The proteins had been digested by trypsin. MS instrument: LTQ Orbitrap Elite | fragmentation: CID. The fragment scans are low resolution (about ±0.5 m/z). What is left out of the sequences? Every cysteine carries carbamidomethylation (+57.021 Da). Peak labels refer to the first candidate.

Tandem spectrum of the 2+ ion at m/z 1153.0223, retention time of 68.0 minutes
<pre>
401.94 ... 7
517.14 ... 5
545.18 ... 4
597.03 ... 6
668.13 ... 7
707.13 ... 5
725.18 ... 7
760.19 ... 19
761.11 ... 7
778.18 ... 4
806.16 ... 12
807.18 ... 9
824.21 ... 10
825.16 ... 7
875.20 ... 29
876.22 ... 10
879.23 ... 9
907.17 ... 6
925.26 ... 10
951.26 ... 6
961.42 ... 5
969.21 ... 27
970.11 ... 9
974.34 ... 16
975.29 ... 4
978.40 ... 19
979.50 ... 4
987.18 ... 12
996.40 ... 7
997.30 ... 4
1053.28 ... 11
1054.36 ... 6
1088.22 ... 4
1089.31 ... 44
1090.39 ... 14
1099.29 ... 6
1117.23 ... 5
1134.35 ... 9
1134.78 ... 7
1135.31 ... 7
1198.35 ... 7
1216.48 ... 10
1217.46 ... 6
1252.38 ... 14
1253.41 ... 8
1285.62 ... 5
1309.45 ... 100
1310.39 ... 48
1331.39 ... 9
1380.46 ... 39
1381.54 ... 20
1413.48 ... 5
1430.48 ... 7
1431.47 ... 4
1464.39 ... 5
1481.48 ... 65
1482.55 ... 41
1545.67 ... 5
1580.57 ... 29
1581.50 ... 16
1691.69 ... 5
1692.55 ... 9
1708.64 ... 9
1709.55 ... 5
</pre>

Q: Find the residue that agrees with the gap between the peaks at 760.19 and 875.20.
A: The match is aspartate (D): gap 115.01, residue mass 115.03.

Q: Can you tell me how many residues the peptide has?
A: Residues: 22.

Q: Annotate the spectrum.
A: y5 (517.14), y7 +NE (760.19), y8 +D (875.20), y9 +V (974.34), y10 +D (1089.31), y11 +Y (1252.38), y12 +G (1309.45), y13 +A (1380.46), y14 +T (1481.48), y15 +V (1580.57), y16 +Q (1708.64), b6 (597.03), b7 +Q (725.18), b8 +V (824.21), b9 +T (925.26), b10 +A (996.40), b12 +GY (1216.48), b13 +D (1331.39), b14 +V (1430.48), b15 +D (1545.67), y14-NH3 (1464.39), y16-NH3 (1691.69), b7-H2O (707.13), b8-H2O (806.16), b9-H2O (907.17), b10-H2O (978.40), b12-H2O (1198.35), b14-NH3 (1413.48), b11 or y19^2 (1053.28), y7+i (761.11), y8+i (876.22), y9+i (975.29), b10-H2O+i (979.50), b10+i (997.30), y10+i (1090.39), b12+i (1217.46), y11+i (1253.41), y12+i (1310.39), y13+i (1381.54), b14+i (1431.47), y14+i (1482.55), y15+i (1581.50), y16+i (1709.55)

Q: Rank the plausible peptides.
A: AGAFSYQVTAGYDVDNEDGAVR
Certainty: 99%

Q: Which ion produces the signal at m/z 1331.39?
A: m/z 1331.39 is due to b13, that is, the first 13 residues (AGAFSYQVTAGYD), charge 1+.

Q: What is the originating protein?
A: Porin (BA011_03320, A0A1B1C521, Rhizobium leguminosarum), residues 215 to 236 (not unique: other genes encoding it, 3).